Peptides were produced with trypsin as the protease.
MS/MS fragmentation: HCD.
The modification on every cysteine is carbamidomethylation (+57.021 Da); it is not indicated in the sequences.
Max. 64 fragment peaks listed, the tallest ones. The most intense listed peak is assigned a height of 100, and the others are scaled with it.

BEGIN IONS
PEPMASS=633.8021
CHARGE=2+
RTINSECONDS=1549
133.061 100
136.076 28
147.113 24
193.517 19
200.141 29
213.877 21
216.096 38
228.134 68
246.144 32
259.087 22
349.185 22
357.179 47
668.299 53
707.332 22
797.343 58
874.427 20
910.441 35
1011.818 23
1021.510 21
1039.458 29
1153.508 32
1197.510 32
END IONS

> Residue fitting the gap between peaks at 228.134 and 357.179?
Observed difference: 129.045. Matching residue: glutamate (E). Residue mass: 129.043.

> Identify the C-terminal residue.
That is arginine (R).

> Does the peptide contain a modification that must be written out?
No modification to report.

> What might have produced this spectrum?
INEIEGFDSSR
Reliability: 0.99

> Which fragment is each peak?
[(349.185, "y3"), (668.299, "y6"), (797.343, "y7"), (910.441, "y8"), (1039.458, "y9"), (1153.508, "y10"), (228.134, "b2"), (357.179, "b3"), (200.141, "a2")]

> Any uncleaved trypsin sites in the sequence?
It has none.

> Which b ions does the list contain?
b2 and b3.